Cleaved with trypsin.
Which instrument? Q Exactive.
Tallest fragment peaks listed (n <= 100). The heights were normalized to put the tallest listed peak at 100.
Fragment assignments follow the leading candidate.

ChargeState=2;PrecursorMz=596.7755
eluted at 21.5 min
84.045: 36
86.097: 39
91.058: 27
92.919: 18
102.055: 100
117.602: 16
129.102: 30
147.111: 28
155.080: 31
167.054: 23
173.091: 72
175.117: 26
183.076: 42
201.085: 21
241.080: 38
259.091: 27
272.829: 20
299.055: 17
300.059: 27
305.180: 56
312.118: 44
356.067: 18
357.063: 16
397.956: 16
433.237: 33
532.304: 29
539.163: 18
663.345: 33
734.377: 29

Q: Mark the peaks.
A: 102.06 (a_1), 173.09 (a_2), 305.18 (y_3), 312.12 (b_3-H2O), 183.08 (b_2-H2O), 241.08 (int(EE-H2O)), 84.05 (imm. E-H2O), 433.24 (y_4), 663.35 (y_6), 129.10 (y_1-H2O), 532.30 (y_5), 734.38 (y_7), 147.11 (y_1), 259.09 (int(EE)), 201.09 (b_2)

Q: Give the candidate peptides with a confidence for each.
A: EAEEAMVQASK, near certain, 99%

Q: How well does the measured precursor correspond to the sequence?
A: The computed m/z is 596.7794; the error is therefore -6.5 ppm.